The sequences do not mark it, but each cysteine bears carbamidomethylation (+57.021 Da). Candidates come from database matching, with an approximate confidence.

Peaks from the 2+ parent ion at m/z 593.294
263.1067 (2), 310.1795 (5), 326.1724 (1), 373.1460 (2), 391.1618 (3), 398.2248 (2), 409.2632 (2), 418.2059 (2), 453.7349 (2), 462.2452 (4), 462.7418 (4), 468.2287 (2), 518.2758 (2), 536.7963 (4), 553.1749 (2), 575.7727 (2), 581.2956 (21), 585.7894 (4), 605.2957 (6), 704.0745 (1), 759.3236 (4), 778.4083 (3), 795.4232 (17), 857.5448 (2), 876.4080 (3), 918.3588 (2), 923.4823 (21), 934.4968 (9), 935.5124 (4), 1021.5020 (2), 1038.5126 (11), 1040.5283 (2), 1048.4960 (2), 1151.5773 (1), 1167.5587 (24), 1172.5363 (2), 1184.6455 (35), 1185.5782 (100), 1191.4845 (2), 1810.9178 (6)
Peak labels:
310.1795	y2 +YK
581.2956	y5 +GDV
795.4232	y6 +K[hydroxyisobutyryl]
923.4823	y7 +Q
462.2452	y7++
1038.5126	y8 +D
263.1067	b2 +FD
391.1618	b3 +Q
605.2957	b4 +K[hydroxyisobutyryl]
876.4080	b7 +GDV
778.4083	y6-NH3
453.7349	y7-NH3++
1021.5020	y8-NH3
373.1460	b3-H2O
759.3236	b6-H2O
1185.5782	parent
Assignment: FDQK[hydroxyisobutyryl]GDVYK, probability 90%
Chemical formula: C54H80N12O18; Calculated mass: 1184.5714 Da; Measured neutral mass: 1184.573 Da

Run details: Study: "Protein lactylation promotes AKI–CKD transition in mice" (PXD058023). The sample under study is from Mus musculus. Sample details: material: kidney. Enzyme: trypsin. Data were collected on timsTOF Pro. The peak lists were processed by MaxQuant, which moves fragments of known charge to their 1+ m/z.